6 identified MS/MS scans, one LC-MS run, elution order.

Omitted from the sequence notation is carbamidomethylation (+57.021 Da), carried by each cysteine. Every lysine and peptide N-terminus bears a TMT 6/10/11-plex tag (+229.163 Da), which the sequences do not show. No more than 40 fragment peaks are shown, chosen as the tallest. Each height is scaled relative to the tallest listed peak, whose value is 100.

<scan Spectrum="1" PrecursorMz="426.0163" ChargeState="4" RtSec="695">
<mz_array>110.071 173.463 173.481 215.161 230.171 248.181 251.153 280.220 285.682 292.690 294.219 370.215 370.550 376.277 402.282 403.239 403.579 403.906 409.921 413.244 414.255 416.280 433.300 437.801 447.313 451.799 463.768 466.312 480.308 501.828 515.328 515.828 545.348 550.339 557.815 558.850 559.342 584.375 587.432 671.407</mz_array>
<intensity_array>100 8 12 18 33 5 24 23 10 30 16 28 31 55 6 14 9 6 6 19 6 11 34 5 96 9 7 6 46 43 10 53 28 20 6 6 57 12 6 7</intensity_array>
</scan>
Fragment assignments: y1 376.28, y2 447.31, y3 584.38, y3(2+) 292.69, y4 671.41, y9(2+) 557.82, b1 587.43, b1(2+) 294.22, b3(2+) 416.28, b4(2+) 451.80, b5(2+) 480.31, b6(2+) 515.83, b7(2+) 559.34, b7-H2O(2+) 550.34, imm(H) 110.07, tag ion 230.17
Proposed peptides:
#1 KPFAGASHAK - 99%
Mass error: +1.1 ppm
Explained intensity: 61%
Observed mass: 1700.036 Da

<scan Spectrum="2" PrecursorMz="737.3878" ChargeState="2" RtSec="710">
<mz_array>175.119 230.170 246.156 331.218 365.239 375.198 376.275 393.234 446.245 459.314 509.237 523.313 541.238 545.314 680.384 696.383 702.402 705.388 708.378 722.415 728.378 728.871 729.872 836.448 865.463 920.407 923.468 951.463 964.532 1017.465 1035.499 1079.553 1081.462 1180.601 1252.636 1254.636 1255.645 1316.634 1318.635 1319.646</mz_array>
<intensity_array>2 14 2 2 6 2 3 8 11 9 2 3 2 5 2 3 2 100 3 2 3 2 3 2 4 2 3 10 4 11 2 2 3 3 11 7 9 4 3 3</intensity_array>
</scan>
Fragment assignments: y1 376.28, y2 523.31, b1 331.22, b2 446.25, b3 545.31, b4 708.38, b6 951.46, y2-CH4SO 459.31, y4-CH4SO 702.40, y5-CH4SO 865.46, y6-CH4SO 964.53, y7-CH4SO 1079.55, a4 680.38, a6 923.47, parent-CH4SO(2+) 705.39, parent-H2O(2+) 728.38, parent-NH3(2+) 728.87, tag ion 230.17
Proposed peptides:
#1 TDVYQDM(ox)K - 99%
Mass error: +1.6 ppm
Explained intensity: 66%
Observed mass: 1472.761 Da

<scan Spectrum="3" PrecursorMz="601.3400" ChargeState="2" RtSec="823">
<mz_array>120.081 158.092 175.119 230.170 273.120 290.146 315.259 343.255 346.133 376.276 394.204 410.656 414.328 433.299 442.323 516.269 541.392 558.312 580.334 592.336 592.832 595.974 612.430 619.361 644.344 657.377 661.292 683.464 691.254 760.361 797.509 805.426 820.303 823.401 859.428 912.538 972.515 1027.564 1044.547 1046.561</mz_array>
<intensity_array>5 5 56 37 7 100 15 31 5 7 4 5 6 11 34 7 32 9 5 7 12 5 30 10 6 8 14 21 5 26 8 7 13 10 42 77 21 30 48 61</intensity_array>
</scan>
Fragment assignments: y1 175.12, y2 290.15, y6 661.29, y7 760.36, y8 859.43, b1 343.26, b2 442.32, b3 541.39, b4 612.43, b5 683.46, b6 797.51, b7 912.54, b8 1027.56, y1-NH3 158.09, y2-NH3 273.12, a1 315.26, a2 414.33, parent-H2O(2+) 592.34, parent-NH3(2+) 592.83, tag ion 230.17
Proposed peptides:
#1 LVVAANDDR - 99%
Mass error: -0.9 ppm
Explained intensity: 70%
Observed mass: 1200.665 Da

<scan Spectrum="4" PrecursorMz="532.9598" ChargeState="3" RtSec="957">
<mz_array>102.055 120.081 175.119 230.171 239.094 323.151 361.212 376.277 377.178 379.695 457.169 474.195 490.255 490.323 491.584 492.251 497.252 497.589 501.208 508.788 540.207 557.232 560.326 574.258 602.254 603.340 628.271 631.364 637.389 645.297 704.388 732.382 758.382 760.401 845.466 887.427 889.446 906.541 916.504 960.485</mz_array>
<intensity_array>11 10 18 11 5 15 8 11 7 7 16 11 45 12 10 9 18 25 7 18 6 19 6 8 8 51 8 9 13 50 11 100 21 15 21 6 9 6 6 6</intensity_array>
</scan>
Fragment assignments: y1 376.28, y2 490.32, y3 637.39, b3 560.33, b4 631.36, b5 760.40, b6 889.45, b7 960.49, imm(E) 102.06, imm(F) 120.08, tag ion 230.17
Proposed peptides:
#1 TQTAEEAFNK - 90%
Mass error: +0.9 ppm
Explained intensity: 17%
Observed mass: 1595.858 Da

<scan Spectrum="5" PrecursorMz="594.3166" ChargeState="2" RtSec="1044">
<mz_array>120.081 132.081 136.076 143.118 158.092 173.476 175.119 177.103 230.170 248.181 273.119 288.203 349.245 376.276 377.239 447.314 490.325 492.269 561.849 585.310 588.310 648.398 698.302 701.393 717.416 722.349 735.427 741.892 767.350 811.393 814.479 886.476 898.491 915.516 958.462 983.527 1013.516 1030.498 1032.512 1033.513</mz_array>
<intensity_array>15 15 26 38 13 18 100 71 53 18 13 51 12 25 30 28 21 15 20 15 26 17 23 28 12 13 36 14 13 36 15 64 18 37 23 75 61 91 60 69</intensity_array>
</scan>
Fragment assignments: y1 175.12, y6 698.30, y7 811.39, b1 377.24, b2 490.33, b4 648.40, b5 735.43, b6 898.49, b7 1013.52, y1-NH3 158.09, y2-NH3 273.12, b5-H2O 717.42, a1 349.25, parent-H2O(2+) 585.31, imm(F) 120.08, imm(Y) 136.08, tag ion 230.17
Proposed peptides:
#1 FITGSYDR - 99%
Mass error: +0.1 ppm
Explained intensity: 38%
Observed mass: 1186.619 Da

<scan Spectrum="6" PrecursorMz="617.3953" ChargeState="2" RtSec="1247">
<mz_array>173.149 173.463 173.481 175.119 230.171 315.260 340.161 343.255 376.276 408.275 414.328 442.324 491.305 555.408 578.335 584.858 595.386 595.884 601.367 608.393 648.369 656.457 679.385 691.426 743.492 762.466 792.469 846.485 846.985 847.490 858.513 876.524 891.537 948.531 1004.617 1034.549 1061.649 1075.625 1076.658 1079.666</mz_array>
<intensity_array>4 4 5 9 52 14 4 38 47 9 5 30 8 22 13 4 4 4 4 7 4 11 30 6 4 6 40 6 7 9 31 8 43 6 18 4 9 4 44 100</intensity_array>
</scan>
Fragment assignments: y1 376.28, y2 491.31, y3 578.34, y4 679.39, y5 792.47, y6 891.54, b1 343.26, b2 442.32, b3 555.41, b4 656.46, b5 743.49, b6 858.51, a1 315.26, a2 414.33, parent-H2O(2+) 608.39, tag ion 230.17
Proposed peptides:
#1 LVLTSDK - 99%
Mass error: +1.2 ppm
Explained intensity: 58%
Observed mass: 1232.776 Da

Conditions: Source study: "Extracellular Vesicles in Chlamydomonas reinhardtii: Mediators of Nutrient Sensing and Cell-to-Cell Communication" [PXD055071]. The analysed material came from Chlamydomonas reinhardtii. Conditions of this sample: material: extracellular vesicles from culture medium. The peptides come from proteins digested with trypsin. The instrument in this experiment was Orbitrap Fusion; ions were fragmented by HCD.